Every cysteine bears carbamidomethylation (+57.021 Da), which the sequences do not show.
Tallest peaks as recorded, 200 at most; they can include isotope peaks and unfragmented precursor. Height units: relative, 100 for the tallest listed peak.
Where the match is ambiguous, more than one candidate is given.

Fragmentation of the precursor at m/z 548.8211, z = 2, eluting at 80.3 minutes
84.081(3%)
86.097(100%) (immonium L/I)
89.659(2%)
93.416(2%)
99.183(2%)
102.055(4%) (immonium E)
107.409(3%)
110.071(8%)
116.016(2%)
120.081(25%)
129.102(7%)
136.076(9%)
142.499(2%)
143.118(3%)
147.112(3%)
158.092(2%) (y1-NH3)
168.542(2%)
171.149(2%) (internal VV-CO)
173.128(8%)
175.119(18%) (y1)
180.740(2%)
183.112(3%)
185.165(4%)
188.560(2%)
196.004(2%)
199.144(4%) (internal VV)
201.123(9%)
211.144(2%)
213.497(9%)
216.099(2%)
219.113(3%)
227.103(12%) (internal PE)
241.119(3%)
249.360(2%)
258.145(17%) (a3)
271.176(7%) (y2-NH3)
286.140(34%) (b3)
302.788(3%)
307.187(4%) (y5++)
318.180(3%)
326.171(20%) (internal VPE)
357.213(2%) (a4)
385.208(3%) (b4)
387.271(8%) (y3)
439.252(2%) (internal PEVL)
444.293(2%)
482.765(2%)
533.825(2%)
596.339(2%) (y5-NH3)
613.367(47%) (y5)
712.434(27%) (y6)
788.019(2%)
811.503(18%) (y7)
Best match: DGLVVPEVLR
Confidence in the match: very strong, 99%
Not ruled out: none found
PTMs: none; Molecular formula: C49H85N13O15; Calculated monoisotopic mass: 1095.6288 Da; Mass error: -1.1 ppm; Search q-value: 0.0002; Protein match: Serine--tRNA ligase, cytoplasmic (SES1, P07284); Position in protein: 423-432; Observed mass: 1095.628 Da; Order not fixed by the main ion series: D1-L3, P6-E7, V8-L9

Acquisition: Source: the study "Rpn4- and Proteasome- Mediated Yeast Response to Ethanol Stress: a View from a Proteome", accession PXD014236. Origin (species): Saccharomyces cerevisiae. Sample conditions: medium: YPD. Proteolysis: trypsin. Instrument for these spectra: Q Exactive HF.